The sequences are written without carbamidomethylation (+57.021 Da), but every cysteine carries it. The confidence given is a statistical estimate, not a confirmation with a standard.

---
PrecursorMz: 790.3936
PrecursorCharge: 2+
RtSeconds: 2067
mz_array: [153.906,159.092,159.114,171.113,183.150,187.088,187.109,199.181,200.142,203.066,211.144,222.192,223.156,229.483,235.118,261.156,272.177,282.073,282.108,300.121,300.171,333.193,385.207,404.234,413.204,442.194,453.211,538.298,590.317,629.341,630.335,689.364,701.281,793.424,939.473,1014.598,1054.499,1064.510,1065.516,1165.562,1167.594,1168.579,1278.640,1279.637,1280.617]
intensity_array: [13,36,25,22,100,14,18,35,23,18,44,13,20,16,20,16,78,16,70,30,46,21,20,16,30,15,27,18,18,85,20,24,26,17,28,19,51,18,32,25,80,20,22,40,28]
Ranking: {"DSPIIDFYPHTFK": 0.99}
PTMs: none | Formula: C76H106N16O21 | Precursor mass error: +0.5 ppm | Bond coverage: 6 of 12 | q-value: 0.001 | Neutral mass: 1578.773 Da | Order not fixed by the main ion series: D1-S2, F7-Y8, P9-K13
Assignments: y5 = 629.34, y9 = 1167.59, b3-H2O = 282.11, y8 = 1054.50, b3 = 300.12, b4 = 413.20, y7 = 939.47, y11^2+ = 689.36, a4 = 385.21, b2 = 203.07

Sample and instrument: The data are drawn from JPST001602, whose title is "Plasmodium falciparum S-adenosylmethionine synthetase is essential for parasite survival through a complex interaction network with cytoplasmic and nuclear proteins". Experimental condition: organism: Plasmodium falciparum; strain: NF54; extract: streptavidin pull-down of biotinylated proteins; method: nanoLC-MS/MS Orbitrap Exploris 480 DDA positive mode. Digested with trypsin. Fragmentation mode: HCD.